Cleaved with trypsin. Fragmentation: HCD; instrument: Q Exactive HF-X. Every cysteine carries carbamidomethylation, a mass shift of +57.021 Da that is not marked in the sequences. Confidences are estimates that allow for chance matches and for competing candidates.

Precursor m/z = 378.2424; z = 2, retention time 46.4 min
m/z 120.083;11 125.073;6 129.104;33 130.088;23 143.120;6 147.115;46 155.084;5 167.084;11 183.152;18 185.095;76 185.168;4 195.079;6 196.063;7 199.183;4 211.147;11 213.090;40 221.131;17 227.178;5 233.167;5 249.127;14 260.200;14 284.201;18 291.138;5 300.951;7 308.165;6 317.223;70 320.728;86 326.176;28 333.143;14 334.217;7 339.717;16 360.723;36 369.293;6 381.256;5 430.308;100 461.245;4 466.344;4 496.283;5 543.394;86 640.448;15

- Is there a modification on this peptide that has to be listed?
  No reportable modification.

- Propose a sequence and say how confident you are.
  * DPLLGLK 99%

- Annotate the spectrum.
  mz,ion
129.104,y1-18
130.088,y1-17
147.115,y1
183.152,internal PL-28
185.095,a2
195.079,b2-18
199.183,internal LL-28
211.147,internal PL
213.090,b2
227.178,internal LL
260.200,y2
284.201,internal LLG
308.165,b3-18
317.223,y3
320.728,y6^2
326.176,b3
381.256,internal PLLG
430.308,y4
496.283,b5
543.394,y5
640.448,y6

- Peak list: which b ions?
  b2, b3 and b5.

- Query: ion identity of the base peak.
  The peak at m/z 430.308 is y4: the last 4 residues (LGLK), charge 1+.

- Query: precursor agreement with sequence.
  Theoretical m/z 378.2367; mass error +15.0 ppm.